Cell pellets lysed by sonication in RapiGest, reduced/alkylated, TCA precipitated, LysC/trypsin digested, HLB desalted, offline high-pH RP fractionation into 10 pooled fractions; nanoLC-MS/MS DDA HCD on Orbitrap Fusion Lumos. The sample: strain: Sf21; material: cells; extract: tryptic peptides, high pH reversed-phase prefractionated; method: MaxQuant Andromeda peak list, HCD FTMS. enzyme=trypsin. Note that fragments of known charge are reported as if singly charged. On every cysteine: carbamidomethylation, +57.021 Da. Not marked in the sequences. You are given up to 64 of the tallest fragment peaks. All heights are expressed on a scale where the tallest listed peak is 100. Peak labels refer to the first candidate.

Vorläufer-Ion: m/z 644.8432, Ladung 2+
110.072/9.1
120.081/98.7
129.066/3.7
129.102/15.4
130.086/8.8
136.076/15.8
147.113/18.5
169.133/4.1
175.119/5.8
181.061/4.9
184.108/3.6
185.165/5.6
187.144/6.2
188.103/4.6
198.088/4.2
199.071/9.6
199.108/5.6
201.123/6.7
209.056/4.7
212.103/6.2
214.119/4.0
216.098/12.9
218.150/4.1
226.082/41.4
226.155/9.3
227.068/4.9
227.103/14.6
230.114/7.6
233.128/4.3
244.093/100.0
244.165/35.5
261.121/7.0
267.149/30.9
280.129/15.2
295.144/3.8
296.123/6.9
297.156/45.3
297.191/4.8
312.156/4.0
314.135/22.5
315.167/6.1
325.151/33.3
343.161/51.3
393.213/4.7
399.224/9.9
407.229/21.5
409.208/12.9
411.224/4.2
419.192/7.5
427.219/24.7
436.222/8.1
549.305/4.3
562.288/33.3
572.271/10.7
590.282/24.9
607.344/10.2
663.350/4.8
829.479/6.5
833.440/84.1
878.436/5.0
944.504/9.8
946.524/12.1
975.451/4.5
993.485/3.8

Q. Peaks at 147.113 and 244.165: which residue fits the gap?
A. The residue matching the gap of 97.052 is proline (P), residue mass 97.053.

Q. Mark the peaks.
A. 147.113 = y1, 244.165 = y2, 407.229 = y3, 607.344 = y5, 833.440 = y7, 946.524 = y8, 244.093 = b2, 343.161 = b3, 129.102 = y1-18, 130.086 = y1-17, 226.155 = y2-18, 226.082 = b2-18, 227.068 = b2-17, 325.151 = b3-18, 216.098 = a2, 315.167 = a3, 199.108 = internal PE-28, 201.123 = internal SL, 214.119 = internal NV, 227.103 = internal PE, 296.123 = internal PES-18, 314.135 = internal PES, 427.219 = internal IPES, 590.282 = internal PESLY, 136.076 = imm(Y)

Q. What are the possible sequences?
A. ENVIPESLYPK - 0.99

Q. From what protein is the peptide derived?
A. SFRICE000704.2 (SFRICE000704.2, A0A2H1VTL7, Spodoptera frugiperda), residues 77 to 87; it is shared, with other genes numbering 2.